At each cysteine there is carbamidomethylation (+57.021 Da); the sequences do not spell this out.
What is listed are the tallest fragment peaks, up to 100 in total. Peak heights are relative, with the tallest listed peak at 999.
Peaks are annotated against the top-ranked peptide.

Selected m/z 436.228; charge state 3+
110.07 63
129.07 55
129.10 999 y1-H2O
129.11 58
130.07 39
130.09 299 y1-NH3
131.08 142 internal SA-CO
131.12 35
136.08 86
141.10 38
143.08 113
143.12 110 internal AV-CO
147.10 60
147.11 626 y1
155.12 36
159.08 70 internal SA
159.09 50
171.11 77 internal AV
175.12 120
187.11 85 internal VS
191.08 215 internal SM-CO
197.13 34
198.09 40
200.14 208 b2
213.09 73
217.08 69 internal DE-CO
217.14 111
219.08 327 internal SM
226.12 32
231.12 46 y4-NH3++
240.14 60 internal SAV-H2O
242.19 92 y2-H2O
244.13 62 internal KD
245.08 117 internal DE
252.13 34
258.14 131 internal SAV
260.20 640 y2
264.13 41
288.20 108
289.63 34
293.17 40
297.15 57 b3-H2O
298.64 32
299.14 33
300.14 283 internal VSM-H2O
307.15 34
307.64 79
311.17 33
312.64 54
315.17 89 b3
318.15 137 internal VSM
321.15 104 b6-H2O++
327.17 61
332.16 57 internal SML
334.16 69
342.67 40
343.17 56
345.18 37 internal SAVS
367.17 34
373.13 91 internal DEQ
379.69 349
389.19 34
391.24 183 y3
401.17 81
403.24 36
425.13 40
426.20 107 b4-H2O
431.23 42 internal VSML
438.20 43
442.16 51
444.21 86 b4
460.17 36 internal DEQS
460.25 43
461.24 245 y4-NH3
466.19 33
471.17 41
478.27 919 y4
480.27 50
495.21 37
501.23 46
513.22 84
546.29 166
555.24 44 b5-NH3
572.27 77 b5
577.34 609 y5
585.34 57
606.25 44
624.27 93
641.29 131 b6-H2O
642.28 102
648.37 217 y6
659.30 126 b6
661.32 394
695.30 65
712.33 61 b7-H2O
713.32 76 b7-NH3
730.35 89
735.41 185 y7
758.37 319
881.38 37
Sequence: AKDEQSAVSMLK 99%
Modifications: none
Elemental formula: C54H95N15O20S
Calculated mass: 1305.6599 Da
Intensity explained: 67%
Backbone bonds with an ion: 10 of 11
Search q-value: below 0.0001
Source protein: Spectrin beta chain (SPTBN1, G1SN11)
Species: Oryctolagus cuniculus
Observed mass: 1305.662 Da
Stretches of unproven order: A1-K2

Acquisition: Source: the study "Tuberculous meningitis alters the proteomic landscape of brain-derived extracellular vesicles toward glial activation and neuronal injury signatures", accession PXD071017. Taxon: Oryctolagus cuniculus. Recorded for this sample: material: brain-derived extracellular vesicles. Digestion was done with trypsin. Measurements were performed with Orbitrap Exploris 240 as the instrument.